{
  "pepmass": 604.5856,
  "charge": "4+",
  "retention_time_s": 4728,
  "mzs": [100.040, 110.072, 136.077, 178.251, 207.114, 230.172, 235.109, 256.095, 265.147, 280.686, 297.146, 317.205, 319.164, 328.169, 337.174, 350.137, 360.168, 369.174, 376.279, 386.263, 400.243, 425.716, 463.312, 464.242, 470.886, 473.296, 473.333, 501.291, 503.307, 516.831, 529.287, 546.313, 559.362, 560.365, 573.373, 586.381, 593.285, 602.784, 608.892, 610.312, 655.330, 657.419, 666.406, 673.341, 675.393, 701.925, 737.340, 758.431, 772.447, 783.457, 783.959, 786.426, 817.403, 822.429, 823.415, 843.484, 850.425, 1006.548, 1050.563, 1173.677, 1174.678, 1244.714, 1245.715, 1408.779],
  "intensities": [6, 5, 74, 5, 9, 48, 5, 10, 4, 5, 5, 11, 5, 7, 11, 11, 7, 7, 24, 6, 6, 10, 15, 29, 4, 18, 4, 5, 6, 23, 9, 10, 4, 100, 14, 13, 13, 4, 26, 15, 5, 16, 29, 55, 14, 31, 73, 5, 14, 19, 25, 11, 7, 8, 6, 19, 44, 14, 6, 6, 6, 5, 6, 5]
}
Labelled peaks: imm Y 136.077, internal-YA-CO 207.114, whole tag 230.172, internal-YA 235.109, y3++ 280.686, b1+ 317.205, internal-YAD 350.137, y1+ 376.279, y2+ 463.312, internal-K[+229.1629]D 473.296, y5++ 516.831, y3+ 560.365, y6++ 573.373, internal-IK[+229.1629]D 586.381, y7++ 608.892, internal-DAIK[+229.1629] 657.419, y8++ 666.406, y4+ 675.393, y9++ 701.925, b4+ 737.340, y10++ 783.457, y10++ M+1 783.959, a5+ 822.429, b5+ 850.425
Assignment: [+229.1629]-SM[+31.9898]EQIYADAIK[+229.1629]DPSK[+229.1629]
Conf.: 0.90
Other candidates: -
Mods: a TMT 6/10/11-plex tag on the N-terminus, dioxidation on M2, a TMT 6/10/11-plex tag on K11 and a TMT 6/10/11-plex tag on K15
Theoretical neutral mass: 2414.2972 Da
Mass error: +6.7 ppm
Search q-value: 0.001
Protein match: CO-methylating acetyl-CoA synthase (Dhaf_2797, B8FXA2)
Order taken from the database: M2-Q4

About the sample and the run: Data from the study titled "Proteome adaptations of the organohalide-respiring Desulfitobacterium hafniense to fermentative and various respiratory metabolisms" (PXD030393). Sample species: Desulfitobacterium hafniense DCB-2. The proteins were cleaved with trypsin. Spectra were acquired by HCD fragmentation; the instrument was Orbitrap Fusion Lumos.